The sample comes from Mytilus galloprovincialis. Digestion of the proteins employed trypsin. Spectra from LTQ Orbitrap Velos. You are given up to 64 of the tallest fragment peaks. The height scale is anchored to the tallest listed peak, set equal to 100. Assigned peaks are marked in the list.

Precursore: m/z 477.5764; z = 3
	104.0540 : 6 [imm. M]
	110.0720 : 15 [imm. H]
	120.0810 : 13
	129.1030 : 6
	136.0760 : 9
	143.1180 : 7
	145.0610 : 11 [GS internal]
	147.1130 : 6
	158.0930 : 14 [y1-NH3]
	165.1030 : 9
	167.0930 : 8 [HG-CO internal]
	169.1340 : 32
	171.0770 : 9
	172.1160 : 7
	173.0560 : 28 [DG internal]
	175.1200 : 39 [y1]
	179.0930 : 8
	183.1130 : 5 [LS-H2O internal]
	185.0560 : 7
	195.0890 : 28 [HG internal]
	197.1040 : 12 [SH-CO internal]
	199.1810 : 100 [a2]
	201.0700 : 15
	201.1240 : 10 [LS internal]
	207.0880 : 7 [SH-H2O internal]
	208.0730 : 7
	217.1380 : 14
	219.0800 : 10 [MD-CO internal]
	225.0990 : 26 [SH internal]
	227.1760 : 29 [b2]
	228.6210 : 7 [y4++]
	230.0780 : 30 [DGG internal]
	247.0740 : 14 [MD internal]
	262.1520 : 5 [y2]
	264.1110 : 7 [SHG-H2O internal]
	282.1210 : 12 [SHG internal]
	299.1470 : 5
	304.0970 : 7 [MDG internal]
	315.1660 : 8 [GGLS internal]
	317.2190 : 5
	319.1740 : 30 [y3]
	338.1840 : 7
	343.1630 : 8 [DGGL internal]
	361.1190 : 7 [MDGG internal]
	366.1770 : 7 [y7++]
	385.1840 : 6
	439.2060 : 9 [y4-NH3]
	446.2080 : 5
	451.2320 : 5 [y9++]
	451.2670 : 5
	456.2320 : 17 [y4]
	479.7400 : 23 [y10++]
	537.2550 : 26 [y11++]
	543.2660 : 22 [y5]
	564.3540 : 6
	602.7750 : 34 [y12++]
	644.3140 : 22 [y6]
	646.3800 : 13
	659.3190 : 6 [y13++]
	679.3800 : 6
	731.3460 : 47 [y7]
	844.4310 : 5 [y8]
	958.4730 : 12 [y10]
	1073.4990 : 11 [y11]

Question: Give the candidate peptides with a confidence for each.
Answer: LLMDGGLSTSHGSR
Confidence: almost certain
Other candidates: none found

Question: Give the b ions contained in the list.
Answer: b2.

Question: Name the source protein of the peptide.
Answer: Shell nacre collagen-like protein 1 (A0A0K0PUP6), residues 130 to 143; number of other genes with the same peptide: 2.

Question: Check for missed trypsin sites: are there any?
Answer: No site was missed.

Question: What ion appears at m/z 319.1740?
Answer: mz=319.1740; ion=y3; description=the last 3 residues (GSR), charge 1+